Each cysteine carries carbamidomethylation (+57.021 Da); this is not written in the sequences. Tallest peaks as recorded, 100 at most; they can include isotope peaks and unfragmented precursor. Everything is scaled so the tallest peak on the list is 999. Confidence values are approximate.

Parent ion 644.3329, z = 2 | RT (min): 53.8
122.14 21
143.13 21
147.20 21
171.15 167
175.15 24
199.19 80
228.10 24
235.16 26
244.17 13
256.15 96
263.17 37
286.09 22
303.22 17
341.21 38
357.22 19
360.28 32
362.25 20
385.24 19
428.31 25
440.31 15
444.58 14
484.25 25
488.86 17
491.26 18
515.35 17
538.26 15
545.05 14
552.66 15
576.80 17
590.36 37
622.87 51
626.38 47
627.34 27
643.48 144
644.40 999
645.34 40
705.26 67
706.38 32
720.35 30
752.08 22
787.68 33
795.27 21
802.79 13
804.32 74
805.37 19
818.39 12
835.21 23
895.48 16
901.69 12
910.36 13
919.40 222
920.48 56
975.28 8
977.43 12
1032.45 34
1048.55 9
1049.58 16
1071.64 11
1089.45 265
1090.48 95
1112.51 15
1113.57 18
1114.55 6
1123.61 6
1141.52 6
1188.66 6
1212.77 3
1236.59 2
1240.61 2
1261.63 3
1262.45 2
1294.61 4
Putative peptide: VVGIDVDTEGAGR, 99%
Modified residues: none
Elemental formula: C53H90N16O21
Theoretical neutral mass: 1286.6466 Da
Explained intensity: 43%
Bond coverage: 10 of 12
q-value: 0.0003
Source protein: DNA replication licensing factor MCM5 (mcm5, Q6NV07)
Protein positions: 298-310
Taxon: Danio rerio
Measured neutral mass: 1286.651 Da
Fragment annotation: 1089.45 -> y11, 919.40 -> y9, 171.15 -> a2, 256.15 -> b3, 1090.48 -> y11 13C, 199.19 -> b2, 804.32 -> y8, 705.26 -> y7, 920.48 -> y9 13C, 341.21 -> a4, 590.36 -> y6, 1032.45 -> y10, 360.28 -> y4, 706.38 -> y7 13C, 484.25 -> b5, 228.10 -> a3, 175.15 -> y1, 286.09 -> y3-NH3, 805.37 -> y8 13C, 1113.57 -> b12, 303.22 -> y3, 910.36 -> b9-H2O, 1071.64 -> y11-H2O, 1188.66 -> y12, 1114.55 -> b12 13C

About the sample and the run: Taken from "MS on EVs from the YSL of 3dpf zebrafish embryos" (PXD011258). Source organism: Danio rerio. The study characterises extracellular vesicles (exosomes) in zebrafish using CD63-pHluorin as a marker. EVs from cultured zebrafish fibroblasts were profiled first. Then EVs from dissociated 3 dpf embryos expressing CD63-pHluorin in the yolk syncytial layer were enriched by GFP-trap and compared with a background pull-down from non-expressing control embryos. Conditions of this sample: material: extracellular vesicles. The digest was prepared with trypsin. The spectra come from LTQ Orbitrap, and fragmentation was by HCD. Fragments were measured at unit resolution, so match them within 0.5 m/z.